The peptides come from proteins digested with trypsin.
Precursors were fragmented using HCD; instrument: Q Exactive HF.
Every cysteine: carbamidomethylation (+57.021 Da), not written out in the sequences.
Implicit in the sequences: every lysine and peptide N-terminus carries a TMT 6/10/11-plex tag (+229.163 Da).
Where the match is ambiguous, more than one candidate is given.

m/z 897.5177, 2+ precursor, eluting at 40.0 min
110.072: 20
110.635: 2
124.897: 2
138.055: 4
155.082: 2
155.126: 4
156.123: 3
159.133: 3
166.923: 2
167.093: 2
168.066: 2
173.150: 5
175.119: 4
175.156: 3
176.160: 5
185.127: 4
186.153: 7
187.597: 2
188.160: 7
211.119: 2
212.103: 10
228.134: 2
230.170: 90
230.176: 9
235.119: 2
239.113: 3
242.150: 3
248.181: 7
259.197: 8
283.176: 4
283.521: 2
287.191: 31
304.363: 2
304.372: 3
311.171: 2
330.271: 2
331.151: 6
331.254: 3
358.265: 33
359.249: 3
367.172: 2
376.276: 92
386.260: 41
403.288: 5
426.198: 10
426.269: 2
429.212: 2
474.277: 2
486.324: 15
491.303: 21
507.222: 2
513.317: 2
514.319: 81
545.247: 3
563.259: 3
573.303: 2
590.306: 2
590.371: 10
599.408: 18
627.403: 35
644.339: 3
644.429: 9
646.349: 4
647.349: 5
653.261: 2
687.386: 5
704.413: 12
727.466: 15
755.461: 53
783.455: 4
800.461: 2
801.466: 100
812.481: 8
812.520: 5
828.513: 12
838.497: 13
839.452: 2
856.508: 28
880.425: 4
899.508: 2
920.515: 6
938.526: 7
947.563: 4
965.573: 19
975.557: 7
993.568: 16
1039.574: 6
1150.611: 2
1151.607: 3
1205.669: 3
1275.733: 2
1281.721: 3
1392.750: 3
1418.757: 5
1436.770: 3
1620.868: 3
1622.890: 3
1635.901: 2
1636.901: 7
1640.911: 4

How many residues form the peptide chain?
Number of residues: 12.

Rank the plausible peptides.
GVQLQTHPNVDK
Confidence in the match: 0.99
Next best: none found

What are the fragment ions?
- 110.072: imm H
- 211.119: int(TH-CO)
- 212.103: int(PN)
- 228.134: int(VQ)
- 230.170: intact tag
- 235.119: int(HP)
- 239.113: int(TH)
- 242.150: int(QL)
- 259.197: a1+
- 287.191: b1+
- 311.171: int(PNV)
- 358.265: a2+
- 359.249: y1-NH3+
- 367.172: int(QTH)
- 376.276: y1+
- 386.260: b2+
- 426.198: int(PNVD)
- 474.277: y2-NH3+
- 486.324: a3+
- 491.303: y2+
- 514.319: b3+
- 590.371: y3+
- 599.408: a4+
- 627.403: b4+
- 687.386: y4-NH3+
- 704.413: y4+
- 727.466: a5+
- 755.461: b5+
- 783.455: y5-H2O+
- 801.466: y5+
- 828.513: a6+
- 838.497: b6-H2O+
- 856.508: b6+
- 920.515: y6-H2O+
- 938.526: y6+
- 965.573: a7+
- 975.557: b7-H2O+
- 993.568: b7+
- 1039.574: y7+
- 1150.611: y8-NH3+
- 1151.607: y8-NH3+ 13C
- 1418.757: b11+

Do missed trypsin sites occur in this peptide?
No, none.

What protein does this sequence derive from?
Coatomer subunit delta (ARCN1, P48444), residues 324 to 335.

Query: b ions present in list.
b1, b2, b3, b4, b5, b6, b7 and b11.

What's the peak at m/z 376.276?
The ion observed at m/z 376.276 is y1+. It represents the last residue (K), charge 1+.